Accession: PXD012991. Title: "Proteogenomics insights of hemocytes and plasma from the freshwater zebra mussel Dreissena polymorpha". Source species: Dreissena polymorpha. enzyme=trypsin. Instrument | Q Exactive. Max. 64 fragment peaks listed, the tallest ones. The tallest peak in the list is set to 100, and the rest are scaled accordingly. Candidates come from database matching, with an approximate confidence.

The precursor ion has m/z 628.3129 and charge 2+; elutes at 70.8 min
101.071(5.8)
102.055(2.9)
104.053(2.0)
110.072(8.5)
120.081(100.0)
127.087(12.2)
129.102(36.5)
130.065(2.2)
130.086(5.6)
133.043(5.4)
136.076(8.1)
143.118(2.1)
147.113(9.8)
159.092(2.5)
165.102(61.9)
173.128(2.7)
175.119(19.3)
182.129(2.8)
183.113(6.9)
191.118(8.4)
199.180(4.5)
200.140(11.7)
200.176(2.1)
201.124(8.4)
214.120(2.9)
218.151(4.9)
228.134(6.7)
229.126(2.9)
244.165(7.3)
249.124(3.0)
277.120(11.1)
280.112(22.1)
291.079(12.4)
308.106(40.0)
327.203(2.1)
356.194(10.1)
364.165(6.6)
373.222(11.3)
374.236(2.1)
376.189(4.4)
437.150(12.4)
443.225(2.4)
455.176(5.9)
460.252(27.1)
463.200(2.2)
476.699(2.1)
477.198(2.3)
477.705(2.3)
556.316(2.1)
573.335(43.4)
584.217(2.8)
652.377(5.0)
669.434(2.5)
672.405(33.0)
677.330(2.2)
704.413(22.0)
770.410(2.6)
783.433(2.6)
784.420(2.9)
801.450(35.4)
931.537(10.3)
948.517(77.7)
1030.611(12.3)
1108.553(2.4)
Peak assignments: 175.119 -> y1 +R, 373.222 -> y3 +PT, 460.252 -> y4 +S, 573.335 -> y5 +L, 672.405 -> y6 +V, 801.450 -> y7 +E, 948.517 -> y8 +F, 1108.553 -> y9 +C[Carbamidomethyl], 308.106 -> b2 +FC[Carbamidomethyl], 455.176 -> b3 +F, 584.217 -> b4 +E, 356.194 -> y3-NH3, 443.225 -> y4-NH3, 556.316 -> y5-NH3, 783.433 -> y7-H2O, 784.420 -> y7-NH3, 280.112 -> a2, 173.128 -> int LS-CO, 183.113 -> int LS-H2O, 201.124 -> int LS, 249.124 -> int FE-CO, 277.120 -> int FE, 376.189 -> int FEV, 437.150 -> int C[Carbamidomethyl]FE, 102.055 -> imm E, 120.081 -> imm F, 133.043 -> imm C(cam)
Peptide matches: {"FC[Carbamidomethyl]FEVLSPTR": 0.99}
Molecular formula: C57H86N14O16S
Calculated monoisotopic mass: 1254.6067 Da
Mass error: +3.6 ppm
Share of listed intensity explained: 62%
Bonds covered: 8 of 9
Protein: Uncharacterized protein (DPMN_130619, A0A9D4K1F3)
Organism: Dreissena polymorpha